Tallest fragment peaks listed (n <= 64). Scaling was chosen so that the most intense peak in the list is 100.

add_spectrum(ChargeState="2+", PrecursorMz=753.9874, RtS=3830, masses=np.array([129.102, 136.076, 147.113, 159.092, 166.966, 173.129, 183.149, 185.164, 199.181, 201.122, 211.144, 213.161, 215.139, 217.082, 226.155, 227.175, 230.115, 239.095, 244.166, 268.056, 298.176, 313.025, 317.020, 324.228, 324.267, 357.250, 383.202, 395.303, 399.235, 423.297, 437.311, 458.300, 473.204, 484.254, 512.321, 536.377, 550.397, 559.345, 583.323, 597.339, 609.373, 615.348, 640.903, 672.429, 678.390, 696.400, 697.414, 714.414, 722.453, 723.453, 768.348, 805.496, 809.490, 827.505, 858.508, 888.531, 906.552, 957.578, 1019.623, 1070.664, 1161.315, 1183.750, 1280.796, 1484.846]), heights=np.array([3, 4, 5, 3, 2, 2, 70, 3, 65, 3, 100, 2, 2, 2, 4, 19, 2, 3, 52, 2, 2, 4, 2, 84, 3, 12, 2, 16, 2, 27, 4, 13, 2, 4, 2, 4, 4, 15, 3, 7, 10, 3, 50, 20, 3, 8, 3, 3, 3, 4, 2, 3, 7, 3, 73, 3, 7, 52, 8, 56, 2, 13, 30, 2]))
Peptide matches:
1) LIPLLVWITTLPK | 0.99
Elemental formula: C76H127N15O16; Explained intensity: 85%; Bonds covered: 11 of 12; From protein: Probable ATP-dependent RNA helicase DDX23 (DDX23, Q9BUQ8); Protein's organism: Homo sapiens
Peak assignments:
- y1-H2O, 129.102
- y1, 147.113
- imm(W), 159.092
- int(IP-CO), 183.149
- int(LV-CO), 185.164
- a2, 199.181
- int(IP), 211.144
- int(LV), 213.161
- int(IT), 215.139
- y2-H2O, 226.155
- b2, 227.175
- y2, 244.166
- b3, 324.228
- y3, 357.250
- int(PLLV), 423.297
- b4, 437.311
- y4, 458.300
- int(LLVW), 512.321
- b5, 550.397
- y5, 559.345
- int(PLLVW), 609.373
- y11^2+, 640.903
- y6, 672.429
- y7, 858.508
- y8, 957.578
- y9, 1070.664
- y10, 1183.750
- y11, 1280.796

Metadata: The biological material was derived from Homo sapiens. Fragmentation: HCD.